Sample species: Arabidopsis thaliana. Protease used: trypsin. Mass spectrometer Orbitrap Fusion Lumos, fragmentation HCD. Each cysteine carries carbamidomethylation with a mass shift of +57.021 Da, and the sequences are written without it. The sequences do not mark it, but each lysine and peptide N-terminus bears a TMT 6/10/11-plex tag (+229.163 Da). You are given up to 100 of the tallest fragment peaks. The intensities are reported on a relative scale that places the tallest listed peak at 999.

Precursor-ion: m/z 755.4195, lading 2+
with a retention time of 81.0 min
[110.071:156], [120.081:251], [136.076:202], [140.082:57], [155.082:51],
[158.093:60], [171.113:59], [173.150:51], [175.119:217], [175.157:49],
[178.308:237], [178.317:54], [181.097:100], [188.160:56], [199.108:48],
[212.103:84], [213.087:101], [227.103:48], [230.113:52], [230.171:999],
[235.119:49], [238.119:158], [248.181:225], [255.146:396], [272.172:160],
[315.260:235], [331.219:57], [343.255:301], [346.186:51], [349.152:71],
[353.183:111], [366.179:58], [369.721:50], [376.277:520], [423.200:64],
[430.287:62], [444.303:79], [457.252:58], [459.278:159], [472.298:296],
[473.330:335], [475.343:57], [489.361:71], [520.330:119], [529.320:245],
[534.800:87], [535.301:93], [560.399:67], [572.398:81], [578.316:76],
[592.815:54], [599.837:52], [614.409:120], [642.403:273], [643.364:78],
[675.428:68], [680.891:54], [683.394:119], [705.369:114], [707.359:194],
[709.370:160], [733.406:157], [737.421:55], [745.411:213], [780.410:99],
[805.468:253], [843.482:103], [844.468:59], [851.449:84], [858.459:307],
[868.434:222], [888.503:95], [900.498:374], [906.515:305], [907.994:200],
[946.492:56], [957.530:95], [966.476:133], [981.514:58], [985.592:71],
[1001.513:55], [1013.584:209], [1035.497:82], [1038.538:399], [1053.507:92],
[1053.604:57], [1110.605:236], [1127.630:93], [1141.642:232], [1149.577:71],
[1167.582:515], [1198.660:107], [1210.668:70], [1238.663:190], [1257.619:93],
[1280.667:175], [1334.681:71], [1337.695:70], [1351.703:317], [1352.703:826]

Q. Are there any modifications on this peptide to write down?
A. No reportable modification.

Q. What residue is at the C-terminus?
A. Arginine (R).

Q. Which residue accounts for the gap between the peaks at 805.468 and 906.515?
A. Delta = 101.047; match: threonine (T) (residue mass 101.048).

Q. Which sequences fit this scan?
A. LEGIYTFGQPR, very strong

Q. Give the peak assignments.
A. 175.119 = y1, 272.172 = y2, 457.252 = y4, 705.369 = y6, 868.434 = y7, 981.514 = y8, 1038.538 = y9, 1167.582 = y10, 343.255 = b1, 472.298 = b2, 529.320 = b3, 642.403 = b4, 805.468 = b5, 906.515 = b6, 1110.605 = b8, 1238.663 = b9, 158.093 = y1-NH3, 255.146 = y2-NH3, 1149.577 = y10-H2O, 888.503 = b6-H2O, 315.260 = a1, 444.303 = a2, 614.409 = a4, 1210.668 = a9, 120.081 = imm(F), 136.076 = imm(Y), 230.171 = tag ion

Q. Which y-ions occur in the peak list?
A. y1, y2, y4, y6, y7, y8, y9 and y10.

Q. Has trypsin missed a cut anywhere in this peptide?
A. The peptide contains none.

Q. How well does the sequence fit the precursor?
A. The m/z should be 755.4168 in theory, so the error is +3.6 ppm.

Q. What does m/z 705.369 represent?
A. That's y6 at m/z 705.369, in other words the last 6 residues (TFGQPR), charge 1+.